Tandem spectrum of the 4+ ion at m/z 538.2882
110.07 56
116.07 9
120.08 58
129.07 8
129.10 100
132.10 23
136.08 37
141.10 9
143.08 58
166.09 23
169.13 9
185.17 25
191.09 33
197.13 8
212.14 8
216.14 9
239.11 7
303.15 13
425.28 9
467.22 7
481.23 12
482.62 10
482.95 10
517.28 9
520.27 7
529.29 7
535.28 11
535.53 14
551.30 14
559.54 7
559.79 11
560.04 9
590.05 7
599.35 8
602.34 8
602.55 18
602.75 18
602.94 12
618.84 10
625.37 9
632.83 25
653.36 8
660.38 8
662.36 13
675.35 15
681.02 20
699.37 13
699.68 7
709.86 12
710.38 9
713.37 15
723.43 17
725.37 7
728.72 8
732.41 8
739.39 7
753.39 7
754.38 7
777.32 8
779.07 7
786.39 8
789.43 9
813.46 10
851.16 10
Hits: {"RYFVHREIYPGSKITHF": "confident"}
Modified residues: none | Molecular formula: C102H148N28O24 | Monoisotopic mass: 2149.1221 Da | Precursor mass error: +0.7 ppm | Intensity explained: 28% | Bonds covered: 8 of 16 | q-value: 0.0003 | Protein: Magnesium-dependent phosphatase 1 (MDP1, Q86V88) | Organism: Homo sapiens | Stretches of unproven order: R1-I8, I14-T15
Fragment ions:
mz,ion
110.07,H immonium
120.08,F immonium
136.08,Y immonium
166.09,y(1)
303.15,y(2)
517.28,y(4)
551.30,b(8)^2
632.83,b(9)^2
662.36,b(16)^3
732.41,y(6)
753.39,b(12)^2
789.43,y(7)

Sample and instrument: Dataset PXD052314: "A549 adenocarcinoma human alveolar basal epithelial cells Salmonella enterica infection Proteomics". Organisms in this study: Escherichia coli and Homo sapiens. Conditions of this sample: strain: A549; material: cells. The workflow contained no protease digestion step. Instrument and fragmentation method: Orbitrap Exploris 480, HCD.